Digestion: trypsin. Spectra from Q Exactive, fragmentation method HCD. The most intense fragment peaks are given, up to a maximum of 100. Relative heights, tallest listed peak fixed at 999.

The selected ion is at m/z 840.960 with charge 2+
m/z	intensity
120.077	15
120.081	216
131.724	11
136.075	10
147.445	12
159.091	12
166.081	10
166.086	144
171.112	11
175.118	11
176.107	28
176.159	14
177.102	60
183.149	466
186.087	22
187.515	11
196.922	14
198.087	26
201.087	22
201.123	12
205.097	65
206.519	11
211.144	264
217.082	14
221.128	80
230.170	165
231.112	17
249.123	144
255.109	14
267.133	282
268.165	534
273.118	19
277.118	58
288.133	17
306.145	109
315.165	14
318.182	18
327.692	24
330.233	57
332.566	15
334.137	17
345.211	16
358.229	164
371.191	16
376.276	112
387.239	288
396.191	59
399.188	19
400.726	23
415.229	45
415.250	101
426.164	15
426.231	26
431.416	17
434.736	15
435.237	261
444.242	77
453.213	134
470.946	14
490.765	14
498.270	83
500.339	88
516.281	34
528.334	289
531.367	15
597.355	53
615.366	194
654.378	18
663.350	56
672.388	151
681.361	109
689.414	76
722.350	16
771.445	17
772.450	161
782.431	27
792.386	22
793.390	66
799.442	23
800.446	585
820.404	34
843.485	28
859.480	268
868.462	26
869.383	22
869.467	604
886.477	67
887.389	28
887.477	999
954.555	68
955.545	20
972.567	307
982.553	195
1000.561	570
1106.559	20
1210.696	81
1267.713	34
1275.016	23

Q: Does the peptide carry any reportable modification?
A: Yes, it is modified: a TMT 6/10/11-plex tag on the N-terminus.

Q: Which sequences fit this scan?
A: [+229.1629]-QGLSGQSLPLGFTF [0.99]

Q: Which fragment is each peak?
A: 120.081 = imm(F), 166.086 = y1, 171.112 = int. GL, 177.102 = int. GF-CO, 183.149 = int. LP-CO, 186.087 = int. GQ, 201.123 = int. LS, 205.097 = int. GF, 211.144 = int. LP, 230.170 = whole tag, 249.123 = y2-H2O, 255.109 = int. SGQ-H2O, 267.133 = y2, 268.165 = int. PLG, 273.118 = int. SGQ, 288.133 = int. GFT-H2O, 306.145 = int. GFT, 315.165 = int. GLSG, 318.182 = int. LGF, 330.233 = a1, 358.229 = b1, 396.191 = y3-H2O, 415.250 = b2, 426.231 = int. QSLP, 453.213 = y4-H2O, 500.339 = a3, 516.281 = int. PLGFT, 528.334 = b3, 597.355 = b4-H2O, 615.366 = b4, 654.378 = b5-H2O, 663.350 = y6-H2O, 672.388 = b5, 681.361 = y6, 772.450 = a6, 782.431 = b6-H2O, 800.446 = b6, 859.480 = a7, 869.467 = b7-H2O, 887.477 = b7, 972.567 = a8, 982.553 = b8-H2O, 1000.561 = b8, 1210.696 = b10, 1267.713 = b11

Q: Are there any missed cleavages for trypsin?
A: There are none.